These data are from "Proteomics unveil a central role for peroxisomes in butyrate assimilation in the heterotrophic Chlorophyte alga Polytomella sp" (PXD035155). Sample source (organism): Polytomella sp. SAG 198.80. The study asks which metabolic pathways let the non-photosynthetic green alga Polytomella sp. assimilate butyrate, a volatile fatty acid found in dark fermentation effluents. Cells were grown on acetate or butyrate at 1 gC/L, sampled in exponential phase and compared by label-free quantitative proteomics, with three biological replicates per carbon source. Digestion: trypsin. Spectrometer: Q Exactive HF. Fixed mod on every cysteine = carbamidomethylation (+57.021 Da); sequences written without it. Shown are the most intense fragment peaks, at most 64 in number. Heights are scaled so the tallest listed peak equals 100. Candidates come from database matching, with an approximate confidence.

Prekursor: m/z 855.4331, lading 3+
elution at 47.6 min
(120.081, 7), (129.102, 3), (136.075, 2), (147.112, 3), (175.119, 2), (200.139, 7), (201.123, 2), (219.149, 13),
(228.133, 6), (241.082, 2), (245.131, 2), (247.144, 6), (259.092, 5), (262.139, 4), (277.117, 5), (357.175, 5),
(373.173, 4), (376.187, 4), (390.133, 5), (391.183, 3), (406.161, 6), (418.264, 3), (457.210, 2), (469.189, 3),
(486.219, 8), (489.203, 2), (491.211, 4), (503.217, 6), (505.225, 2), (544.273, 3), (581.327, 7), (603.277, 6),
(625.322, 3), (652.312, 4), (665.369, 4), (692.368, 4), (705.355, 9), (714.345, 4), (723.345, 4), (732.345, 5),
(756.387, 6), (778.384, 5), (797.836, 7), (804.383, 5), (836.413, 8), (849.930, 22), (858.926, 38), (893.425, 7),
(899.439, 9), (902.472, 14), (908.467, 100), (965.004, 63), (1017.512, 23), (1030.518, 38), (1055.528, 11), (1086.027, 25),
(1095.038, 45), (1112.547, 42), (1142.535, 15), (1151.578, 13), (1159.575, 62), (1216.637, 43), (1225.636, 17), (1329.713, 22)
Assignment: VFEEMLVEEEIAKDRELLEDK
Match confidence: 0.99
PTMs: none
Error: +1.8 ppm
Explained intensity: 71%
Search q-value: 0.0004
From protein: Gamma carbonic anhydrase (PPAR00522_LOCUS14646, A0A7S0YK00)
Neutral mass: 2563.277 Da
Stretches of unproven order: V1-F2, A12-K13, R15-L18
Labelled peaks: 120.081 immonium F; 129.102 y1-18; 147.112 y1; 200.139 AK internal; 219.149 a2; 241.082 EE-18 internal; 245.131 ML internal; 247.144 b2; 259.092 EE internal; 262.139 y2; 277.117 FE internal; 373.173 y3-18; 376.187 b3; 390.133 EEM internal; 391.183 y3; 406.161 FEE internal; 503.217 EEML internal; 505.225 b4; 665.369 y11^2; 849.930 y14-18^2; 858.926 y14^2; 902.472 y7; 908.467 y15^2; 965.004 y16^2; 1017.512 y8; 1030.518 y17^2; 1086.027 y18-18^2; 1095.038 y18^2; 1159.575 y19^2; 1216.637 y10; 1329.713 y11